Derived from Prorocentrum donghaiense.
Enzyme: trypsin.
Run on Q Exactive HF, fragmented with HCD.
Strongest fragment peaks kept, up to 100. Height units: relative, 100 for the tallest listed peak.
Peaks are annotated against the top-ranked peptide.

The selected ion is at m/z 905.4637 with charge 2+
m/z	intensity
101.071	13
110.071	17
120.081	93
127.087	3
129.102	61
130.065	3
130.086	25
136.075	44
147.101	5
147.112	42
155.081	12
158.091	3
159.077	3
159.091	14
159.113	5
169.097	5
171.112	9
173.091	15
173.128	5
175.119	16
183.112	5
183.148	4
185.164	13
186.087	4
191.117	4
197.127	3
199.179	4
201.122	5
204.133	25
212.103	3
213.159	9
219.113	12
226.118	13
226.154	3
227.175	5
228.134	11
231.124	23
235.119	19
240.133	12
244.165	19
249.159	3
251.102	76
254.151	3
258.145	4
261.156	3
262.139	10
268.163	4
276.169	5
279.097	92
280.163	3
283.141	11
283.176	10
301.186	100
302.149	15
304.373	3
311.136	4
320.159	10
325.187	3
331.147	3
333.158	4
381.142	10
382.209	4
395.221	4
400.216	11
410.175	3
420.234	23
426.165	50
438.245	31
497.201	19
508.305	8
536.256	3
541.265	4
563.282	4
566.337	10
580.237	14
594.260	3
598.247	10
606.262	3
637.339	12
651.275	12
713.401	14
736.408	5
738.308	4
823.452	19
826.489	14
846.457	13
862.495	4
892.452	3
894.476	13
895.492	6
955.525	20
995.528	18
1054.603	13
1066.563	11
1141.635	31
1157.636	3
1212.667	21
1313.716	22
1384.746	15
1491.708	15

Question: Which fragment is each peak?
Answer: y1 (147.11); y2 (204.13); y3 (301.19); y4 (438.25); y5 (566.34); y6 (713.40); y7 (826.49); y8 (955.53); y9 (1054.60); y10 (1141.64); y11 (1212.67); y12 (1313.72); y13 (1384.75); b2 (279.10); b3 (426.17); b4 (497.20); b5 (598.25); y1-H2O (129.10); y1-NH3 (130.09); y3-H2O (283.18); y4-H2O (420.23); b5-H2O (580.24); b6-H2O (651.28); b7-H2O (738.31); b13-H2O (1491.71); a2 (251.10); internal PG-CO (127.09); internal PG (155.08); internal AS (159.08); internal AT (173.09); internal FA-CO (191.12); internal FA (219.11); internal HP (235.12); internal ASV-H2O (240.13); internal ASV (258.15); internal LF (261.16); internal FK (276.17); internal YF-CO (283.14); internal FAT-H2O (302.15); internal YF (311.14); internal FAT (320.16); immonium H (110.07); immonium F (120.08); immonium Y (136.08)

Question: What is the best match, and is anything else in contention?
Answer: DYFATASVELFKHPGK
Certainty: very high

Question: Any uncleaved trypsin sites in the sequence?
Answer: 1, after K12.

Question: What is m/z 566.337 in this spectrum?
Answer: m/z 566.337, ion y5, the last 5 residues (KHPGK), charge 1+.

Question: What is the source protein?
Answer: Uncharacterized protein (PCOR1329_LOCUS77469, A0ABN9XPG7, Prorocentrum cordatum), residues 45 to 60.